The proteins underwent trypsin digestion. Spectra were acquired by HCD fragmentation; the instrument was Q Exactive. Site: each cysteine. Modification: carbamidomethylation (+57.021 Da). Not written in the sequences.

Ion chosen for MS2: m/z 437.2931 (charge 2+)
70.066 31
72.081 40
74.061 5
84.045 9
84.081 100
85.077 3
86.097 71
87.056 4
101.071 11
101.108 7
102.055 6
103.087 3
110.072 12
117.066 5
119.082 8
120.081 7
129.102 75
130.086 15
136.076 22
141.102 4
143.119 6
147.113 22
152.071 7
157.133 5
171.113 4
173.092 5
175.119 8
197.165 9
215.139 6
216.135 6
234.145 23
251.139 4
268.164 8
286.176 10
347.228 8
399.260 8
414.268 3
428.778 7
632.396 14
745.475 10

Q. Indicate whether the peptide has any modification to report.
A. No, none to report.

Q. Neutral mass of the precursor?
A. By the relation M = (m/z − 1.00728) × 2, M is 872.572 Da.

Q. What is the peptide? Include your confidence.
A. KLTAIISK - confident, 99%

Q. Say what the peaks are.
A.
* 74.061 = imm T
* 84.081 = imm K-NH3
* 86.097 = imm L/I
* 101.108 = a1
* 129.102 = y1-H2O
* 130.086 = y1-NH3
* 147.113 = y1
* 216.135 = y2-H2O
* 234.145 = y2
* 268.164 = int(LTA-H2O)
* 286.176 = int(LTA)
* 347.228 = y3
* 399.260 = int(LTAI)
* 414.268 = b4
* 428.778 = precursor-NH3²⁺
* 632.396 = y6
* 745.475 = y7

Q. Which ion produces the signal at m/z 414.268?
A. Peak at m/z 414.268, assigned b4: the first 4 residues (KLTA), charge 1+.

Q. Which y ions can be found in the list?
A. y1, y2, y3, y6 and y7.

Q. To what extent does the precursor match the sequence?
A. The computed m/z is 437.2920; the error is therefore +2.5 ppm.

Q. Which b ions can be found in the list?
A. b4.